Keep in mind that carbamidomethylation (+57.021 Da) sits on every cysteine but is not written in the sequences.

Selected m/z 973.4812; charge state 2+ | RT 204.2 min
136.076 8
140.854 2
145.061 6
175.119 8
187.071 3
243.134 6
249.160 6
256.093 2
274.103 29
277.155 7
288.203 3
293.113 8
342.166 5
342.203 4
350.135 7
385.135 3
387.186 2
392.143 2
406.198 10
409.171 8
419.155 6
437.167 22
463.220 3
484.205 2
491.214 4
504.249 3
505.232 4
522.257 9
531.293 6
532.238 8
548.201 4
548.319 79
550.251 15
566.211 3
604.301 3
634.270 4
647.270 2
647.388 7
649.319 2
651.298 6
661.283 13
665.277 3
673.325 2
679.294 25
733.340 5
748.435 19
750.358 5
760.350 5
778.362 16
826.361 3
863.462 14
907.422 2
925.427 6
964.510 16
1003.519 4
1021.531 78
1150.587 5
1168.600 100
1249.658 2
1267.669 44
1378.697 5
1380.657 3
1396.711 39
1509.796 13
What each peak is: 175.119 = y1 +R, 288.203 = y2 +L, 548.319 = y4 +PY, 647.388 = y5 +V, 748.435 = y6 +T, 863.462 = y7 +D, 964.510 = y8 +T, 1021.531 = y9 +G, 1168.600 = y10 +F, 1267.669 = y11 +V, 1396.711 = y12 +E, 1509.796 = y13 +L, 145.061 = b2 +SG, 274.103 = b3 +E, 437.167 = b4 +Y, 550.251 = b5 +L, 679.294 = b6 +E, 778.362 = b7 +V, 925.427 = b8 +F, 531.293 = y4-NH3, 1003.519 = y9-H2O, 1150.587 = y10-H2O, 1249.658 = y11-H2O, 1378.697 = y12-H2O, 256.093 = b3-H2O, 419.155 = b4-H2O, 532.238 = b5-H2O, 661.283 = b6-H2O, 760.350 = b7-H2O, 907.422 = b8-H2O, 409.171 = a4, 522.257 = a5, 651.298 = a6, 187.071 = GE internal, 243.134 = LE internal, 249.160 = YL-CO internal, 277.155 = YL internal, 293.113 = EY internal, 342.203 = LEV internal, 350.135 = GEY internal, 406.198 = EYL internal, 463.220 = GEYL internal, 136.076 = imm. Y
Peptide: SGEYLEVFGTDTVPYLR
ID confidence: 99%
Other contenders: -
Mods: none | Molecular formula: C89H132N20O29 | Calculated monoisotopic mass: 1944.9469 Da | Precursor error: +0.5 ppm | Matched intensity: 91% | Bonds covered: 14 of 16 | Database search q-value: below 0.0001

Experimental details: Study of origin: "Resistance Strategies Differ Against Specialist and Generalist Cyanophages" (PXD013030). Sample details: organism: Synechococcus; treatment: cyanophage infection. Enzyme: trypsin. Spectra were recorded on Q Exactive using HCD fragmentation.